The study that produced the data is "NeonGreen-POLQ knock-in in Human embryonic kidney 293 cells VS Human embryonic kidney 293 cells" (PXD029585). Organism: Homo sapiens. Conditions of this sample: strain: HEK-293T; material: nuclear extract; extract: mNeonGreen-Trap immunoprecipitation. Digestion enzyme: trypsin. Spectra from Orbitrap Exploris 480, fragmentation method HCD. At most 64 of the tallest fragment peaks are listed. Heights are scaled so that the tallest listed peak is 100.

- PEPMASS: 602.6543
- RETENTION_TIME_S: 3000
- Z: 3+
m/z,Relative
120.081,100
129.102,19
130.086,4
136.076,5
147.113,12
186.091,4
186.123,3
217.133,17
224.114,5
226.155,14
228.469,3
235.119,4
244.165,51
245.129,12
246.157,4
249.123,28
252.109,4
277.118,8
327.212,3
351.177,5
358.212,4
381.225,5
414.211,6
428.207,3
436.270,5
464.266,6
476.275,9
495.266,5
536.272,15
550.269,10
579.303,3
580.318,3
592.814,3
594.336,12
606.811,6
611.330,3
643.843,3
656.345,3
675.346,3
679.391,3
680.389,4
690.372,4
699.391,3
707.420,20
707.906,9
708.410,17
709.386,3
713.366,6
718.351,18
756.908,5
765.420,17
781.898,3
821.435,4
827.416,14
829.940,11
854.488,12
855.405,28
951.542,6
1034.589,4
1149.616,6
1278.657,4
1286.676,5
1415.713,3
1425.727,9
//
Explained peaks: y1 (147.11) | y2 (244.17) | y3 (381.23) | y4 (495.27) | y5 (594.34) | y6 (707.42) | y7 (854.49) | y8 (951.54) | y8^2+ (476.28) | y11^2+ (679.39) | y12^2+ (707.91) | y13^2+ (765.42) | y14^2+ (829.94) | b2 (277.12) | b6 (718.35) | b7 (855.41) | b7^2+ (428.21) | b9^2+ (550.27) | b10^2+ (606.81) | b11^2+ (656.35) | b12 (1425.73) | b12^2+ (713.37) | b13^2+ (781.90) | y1-18 (129.10) | y1-17 (130.09) | y2-18 (226.16) | y12-17^2+ (699.39) | y13-17^2+ (756.91) | y14-17^2+ (821.44) | a2 (249.12) | a7 (827.42) | internal PF-28 (217.13) | internal NH-28 (224.11) | internal HP (235.12) | internal PF (245.13) | internal NH (252.11) | internal GLR (327.21) | internal VNH (351.18) | internal PFI (358.21) | immonium F (120.08)
Assignment: FEDGLRHPFIVNHPK
Posterior probability: 99%
Could also be: none
Modified residues: none
Mass error: +2.1 ppm
Neutral mass: 1804.941 Da
Residues whose order the peaks leave open: L5-R6